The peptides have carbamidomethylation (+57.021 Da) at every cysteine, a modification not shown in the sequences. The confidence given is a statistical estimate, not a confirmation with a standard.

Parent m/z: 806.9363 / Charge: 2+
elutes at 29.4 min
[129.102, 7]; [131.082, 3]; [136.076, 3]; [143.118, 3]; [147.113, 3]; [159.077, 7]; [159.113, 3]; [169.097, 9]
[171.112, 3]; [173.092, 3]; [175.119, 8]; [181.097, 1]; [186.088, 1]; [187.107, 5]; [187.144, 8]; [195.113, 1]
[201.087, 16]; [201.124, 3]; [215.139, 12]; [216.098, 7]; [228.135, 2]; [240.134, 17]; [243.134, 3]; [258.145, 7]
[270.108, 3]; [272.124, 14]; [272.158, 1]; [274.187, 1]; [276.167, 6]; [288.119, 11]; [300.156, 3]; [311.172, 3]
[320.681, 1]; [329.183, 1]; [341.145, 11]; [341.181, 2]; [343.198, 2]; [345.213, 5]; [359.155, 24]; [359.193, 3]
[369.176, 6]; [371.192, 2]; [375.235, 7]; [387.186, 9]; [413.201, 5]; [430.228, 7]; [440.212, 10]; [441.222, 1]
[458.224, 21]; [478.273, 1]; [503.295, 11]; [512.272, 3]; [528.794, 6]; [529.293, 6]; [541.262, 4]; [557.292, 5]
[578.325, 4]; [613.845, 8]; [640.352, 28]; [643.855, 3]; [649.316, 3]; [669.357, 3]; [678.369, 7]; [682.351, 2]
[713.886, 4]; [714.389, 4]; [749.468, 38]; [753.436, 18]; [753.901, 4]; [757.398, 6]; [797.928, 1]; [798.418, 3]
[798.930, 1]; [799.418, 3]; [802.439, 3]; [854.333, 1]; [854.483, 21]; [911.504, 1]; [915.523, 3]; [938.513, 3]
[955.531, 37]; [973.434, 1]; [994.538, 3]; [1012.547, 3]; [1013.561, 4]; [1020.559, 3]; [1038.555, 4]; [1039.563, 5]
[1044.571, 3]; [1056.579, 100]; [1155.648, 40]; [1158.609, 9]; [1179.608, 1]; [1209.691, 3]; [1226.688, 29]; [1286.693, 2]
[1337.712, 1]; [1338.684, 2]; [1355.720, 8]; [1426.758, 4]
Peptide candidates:
#1 VSAEAVTTTLHQVTR, firm
Modified residues: none | Elemental formula: C68H117N21O24 | Precursor error: +0.0 ppm | Matched intensity: 78% | Source protein: Anaphase-promoting complex subunit 2 (ANAPC2, Q9UJX6) | Organism: Homo sapiens | Neutral mass: 1611.858 Da | Stretches of unproven order: none
What each peak is:
y1: 175.119
y2: 276.167
y3: 375.235
y4: 503.295
y5: 640.352
y6: 753.436
y7: 854.483
y8: 955.531
y8^2: 478.273
y9: 1056.579
y9^2: 528.794
y10: 1155.648
y10^2: 578.325
y11: 1226.688
y11^2: 613.845
y12: 1355.720
y12^2: 678.369
y13: 1426.758
y13^2: 713.886
y14^2: 757.398
b2: 187.107
b3: 258.145
b4: 387.186
b5: 458.224
b6: 557.292
b13: 1337.712
b13^2: 669.357
y8-17: 938.513
b2-18: 169.097
b3-18: 240.134
b4-18: 369.176
b5-18: 440.212
a2: 159.113
a4: 359.193
a5: 430.228
precursor-18^2: 797.928
precursor-17^2: 798.418
internal SA-28: 131.082
internal AV-28: 143.118
internal SA: 159.077
internal AV: 171.112
internal AE-28: 173.092
internal TL-28: 187.144
internal AE: 201.087
internal VT: 201.124
internal TL: 215.139
internal QV: 228.135
internal SAE-18: 270.108
internal AEA: 272.124
internal AVT: 272.158
internal SAE: 288.119
internal EAV: 300.156
internal QVT-18: 311.172
internal QVT: 329.183
internal SAEA: 359.155
internal AEAV: 371.192
y9^2 13C: 529.293
y13^2 13C: 714.389

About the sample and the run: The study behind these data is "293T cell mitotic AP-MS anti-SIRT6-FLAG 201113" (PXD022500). Sample organism: Homo sapiens. Sample details: strain: HEK293T; material: cells; treatment: paclitaxel (mitotic arrest); time: mitosis; medium: DMEM with 10% fetal bovine serum; extract: anti-FLAG immunoprecipitation, in-gel digest. Digestion: trypsin. The instrument was Q Exactive HF, and the fragmentation method was HCD.